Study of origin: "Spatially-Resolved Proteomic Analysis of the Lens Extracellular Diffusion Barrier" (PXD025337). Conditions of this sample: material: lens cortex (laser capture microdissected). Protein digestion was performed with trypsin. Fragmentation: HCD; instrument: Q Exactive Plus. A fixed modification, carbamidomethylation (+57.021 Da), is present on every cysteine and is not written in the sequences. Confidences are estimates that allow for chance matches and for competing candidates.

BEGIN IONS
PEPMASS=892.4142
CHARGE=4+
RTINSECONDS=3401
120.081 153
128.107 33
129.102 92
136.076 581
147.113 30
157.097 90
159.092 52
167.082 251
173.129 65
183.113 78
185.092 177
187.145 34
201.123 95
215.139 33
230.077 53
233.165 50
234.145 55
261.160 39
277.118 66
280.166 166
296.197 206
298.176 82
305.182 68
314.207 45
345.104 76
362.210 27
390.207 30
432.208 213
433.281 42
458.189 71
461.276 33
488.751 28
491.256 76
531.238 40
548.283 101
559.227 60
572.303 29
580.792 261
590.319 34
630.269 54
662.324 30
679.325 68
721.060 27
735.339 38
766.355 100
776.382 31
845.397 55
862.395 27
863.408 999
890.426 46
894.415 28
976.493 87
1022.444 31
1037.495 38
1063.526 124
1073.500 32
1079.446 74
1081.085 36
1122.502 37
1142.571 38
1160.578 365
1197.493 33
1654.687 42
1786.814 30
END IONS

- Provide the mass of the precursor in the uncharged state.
  First m/z − 1.00728, then × 4: 3565.628 Da.

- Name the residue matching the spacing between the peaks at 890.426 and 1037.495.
  A residue mass of 147.068, that of phenylalanine (F), matches the observed gap of 147.069.

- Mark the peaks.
  imm F (120.081) | y1-H2O (129.102) | imm Y (136.076) | y1 (147.113) | int(PS-CO) (157.097) | imm W (159.092) | int(PS-H2O) (167.082) | a2 (173.129) | b2-H2O (183.113) | int(PS) (185.092) | int(TL-CO) (187.145) | b2 (201.123) | int(TL) (215.139) | int(ND) (230.077) | int(LF-CO) (233.165) | y2 (234.145) | int(LF) (261.160) | int(FE) (277.118) | int(PSL-H2O) (280.166) | b3-H2O (296.197) | int(PSL) (298.176) | y3 (305.182) | b3 (314.207) | int(NDD) (345.104) | int(TLF) (362.210) | y8²⁺ (432.208) | a4 (433.281) | int(LNDD) (458.189) | b4 (461.276) | y9²⁺ (488.751) | y5 (548.283) | b5-H2O (572.303) | y11²⁺ (580.792) | b5 (590.319) | int(PSMGWA) (630.269) | y12²⁺ (662.324) | y6 (679.325) | y7 (766.355) | b7 (776.382) | y8-H2O (845.397) | y8 (863.408) | b8 (890.426) | y9 (976.493) | b9 (1037.495) | y10 (1063.526) | b19²⁺ (1122.502) | y11-H2O (1142.571) | y11 (1160.578) | b15 (1786.814)

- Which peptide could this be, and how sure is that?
  VTLFEGENFQGCKFELNDDYPSLPSMGWASK
Conf.: 0.99

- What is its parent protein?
  Beta-crystallin A2 (CRYBA2, P26444), residues 108 to 138.

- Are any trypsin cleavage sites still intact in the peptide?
  1: after K13.

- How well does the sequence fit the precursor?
  Error in ppm: +3.0 (calculated m/z 892.4115).